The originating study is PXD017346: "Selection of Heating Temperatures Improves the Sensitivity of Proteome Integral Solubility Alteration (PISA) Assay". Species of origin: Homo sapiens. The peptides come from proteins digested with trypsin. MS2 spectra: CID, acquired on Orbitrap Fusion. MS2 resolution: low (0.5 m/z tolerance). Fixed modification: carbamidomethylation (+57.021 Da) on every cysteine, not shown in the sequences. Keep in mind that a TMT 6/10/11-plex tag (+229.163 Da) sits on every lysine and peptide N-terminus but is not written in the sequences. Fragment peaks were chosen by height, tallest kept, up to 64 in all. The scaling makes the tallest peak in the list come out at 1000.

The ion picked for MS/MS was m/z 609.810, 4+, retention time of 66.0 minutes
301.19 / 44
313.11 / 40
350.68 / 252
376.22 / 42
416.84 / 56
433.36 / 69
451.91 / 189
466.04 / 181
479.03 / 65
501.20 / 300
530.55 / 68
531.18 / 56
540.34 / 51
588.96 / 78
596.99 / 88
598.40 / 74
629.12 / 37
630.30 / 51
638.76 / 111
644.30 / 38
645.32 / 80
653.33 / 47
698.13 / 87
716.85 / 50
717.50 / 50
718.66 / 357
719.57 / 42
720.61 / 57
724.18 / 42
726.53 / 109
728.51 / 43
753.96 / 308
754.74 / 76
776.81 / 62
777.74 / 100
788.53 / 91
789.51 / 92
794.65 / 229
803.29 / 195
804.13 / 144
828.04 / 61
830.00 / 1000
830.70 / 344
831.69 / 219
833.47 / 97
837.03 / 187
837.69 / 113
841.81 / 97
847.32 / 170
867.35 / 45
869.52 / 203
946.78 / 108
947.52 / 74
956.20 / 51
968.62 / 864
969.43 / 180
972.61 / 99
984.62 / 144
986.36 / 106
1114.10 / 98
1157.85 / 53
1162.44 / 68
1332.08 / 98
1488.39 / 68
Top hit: none found